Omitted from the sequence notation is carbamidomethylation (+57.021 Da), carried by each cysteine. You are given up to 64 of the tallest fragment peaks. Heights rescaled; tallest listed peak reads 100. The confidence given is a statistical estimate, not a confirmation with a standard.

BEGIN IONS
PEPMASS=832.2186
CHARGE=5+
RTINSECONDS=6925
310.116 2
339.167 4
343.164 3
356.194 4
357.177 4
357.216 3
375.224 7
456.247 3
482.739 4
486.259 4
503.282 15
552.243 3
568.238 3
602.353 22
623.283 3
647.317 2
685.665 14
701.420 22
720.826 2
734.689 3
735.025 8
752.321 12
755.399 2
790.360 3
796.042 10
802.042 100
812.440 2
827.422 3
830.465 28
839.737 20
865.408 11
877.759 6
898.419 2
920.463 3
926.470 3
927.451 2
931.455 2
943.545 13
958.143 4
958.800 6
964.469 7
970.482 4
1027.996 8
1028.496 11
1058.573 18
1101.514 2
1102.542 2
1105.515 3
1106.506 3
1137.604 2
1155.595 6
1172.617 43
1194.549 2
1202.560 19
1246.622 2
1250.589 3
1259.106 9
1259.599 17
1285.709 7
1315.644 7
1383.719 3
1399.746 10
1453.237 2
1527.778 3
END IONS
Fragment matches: y3+ +EVK = 375.224, y4+ +Q = 503.282, y5+ +V = 602.353, y6+ +V = 701.420, y7+ +E = 830.465, y8+ +L = 943.545, y9+ +D = 1058.573, y10+ +N = 1172.617, y11+ +L = 1285.709, y12+ +N = 1399.746, b3+ +GHD = 310.116, b5+ +EL = 552.243, b6+ +A = 623.283, b7+ +E = 752.321, b8+ +I = 865.408, b9+ +V = 964.469, b9++ = 482.739, b18++ = 970.482, b18+++ = 647.317, b19++ +D = 1027.996, b19+++ = 685.665, b20+++ +F = 734.689, b22++ +SD = 1202.560, b22+++ = 802.042, b23++ +I = 1259.106, b23+++ = 839.737, b24++ +L = 1315.644, b26+++ +QN = 958.143, y3-H2O+ = 357.216, y4-NH3+ = 486.259, y10-NH3+ = 1155.595, y13-H2O++ = 755.399, int(VQE-H2O) = 339.167, int(LND) = 343.164, int(LQN) = 356.194, int(VQE) = 357.177, int(LNDL) = 456.247, b19++ M+1 = 1028.496, b23++ M+1 = 1259.599
Suggested sequence: GHDELAEIVIVTHHTSEADFSDILQNLNDLEVVQEVK - 99%
PTMs: none
Theoretical neutral mass: 4156.0600 Da
Precursor error: -0.8 ppm
From protein: Homoserine dehydrogenase (hom, P19582)
Species: Bacillus subtilis
Order not shown by the fragments: G1-D3, E4-L5, I10-A18, S21-D22, E35-K37

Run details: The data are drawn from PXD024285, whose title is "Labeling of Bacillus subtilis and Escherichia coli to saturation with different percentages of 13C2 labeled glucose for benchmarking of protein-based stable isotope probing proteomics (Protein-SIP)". Species in the dataset: Escherichia coli and Bacillus subtilis subsp. subtilis 6051-HGW. Cell pellets lysed in SDS/DTT buffer at 95 °C, FASP tryptic digestion; 400-800 ng peptides on C18 precolumn and 50 cm PepMap C18 column, 140 min gradient, Q Exactive Plus, MS1 resolution 70,000, data-dependent MS/MS. Recorded for this sample: strain: ATCC 6051; material: cells; medium: Bacillus minimal medium with glucose; treatment: glucose-2-13C labeling; dose: 0% 13C2 glucose (natural abundance). Peptides were produced with trypsin as the protease. The instrument in this experiment was Q Exactive Plus; ions were fragmented by HCD.